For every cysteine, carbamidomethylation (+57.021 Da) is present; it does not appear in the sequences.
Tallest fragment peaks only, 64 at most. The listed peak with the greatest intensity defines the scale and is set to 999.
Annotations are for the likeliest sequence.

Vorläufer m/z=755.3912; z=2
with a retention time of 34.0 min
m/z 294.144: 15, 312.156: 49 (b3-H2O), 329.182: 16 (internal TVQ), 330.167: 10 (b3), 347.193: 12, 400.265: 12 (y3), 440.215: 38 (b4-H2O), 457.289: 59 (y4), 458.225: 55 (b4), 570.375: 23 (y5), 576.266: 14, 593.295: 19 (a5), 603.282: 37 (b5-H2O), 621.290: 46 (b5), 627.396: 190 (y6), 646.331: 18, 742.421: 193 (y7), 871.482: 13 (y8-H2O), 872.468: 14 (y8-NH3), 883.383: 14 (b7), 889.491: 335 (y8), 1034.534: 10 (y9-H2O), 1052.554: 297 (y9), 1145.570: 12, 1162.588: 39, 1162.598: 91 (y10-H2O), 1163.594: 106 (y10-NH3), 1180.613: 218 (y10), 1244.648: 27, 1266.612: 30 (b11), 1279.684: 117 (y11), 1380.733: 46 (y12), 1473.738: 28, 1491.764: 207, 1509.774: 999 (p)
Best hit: ETVQYFDGLGRPK [firm, 99%]
Modifications: none | Formula: C68H104N18O21 | Calculated monoisotopic mass: 1508.7623 Da | Precursor mass error: +3.6 ppm | Explained intensity: 89% | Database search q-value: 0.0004 | Measured neutral mass: 1508.768 Da | Order not shown by the fragments: P12-K13

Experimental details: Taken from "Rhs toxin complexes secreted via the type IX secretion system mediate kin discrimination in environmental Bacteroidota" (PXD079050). The material is from Chryseobacterium nematophagum. The protein sample was treated with trypsin for digestion. Acquisition was done on timsTOF HT.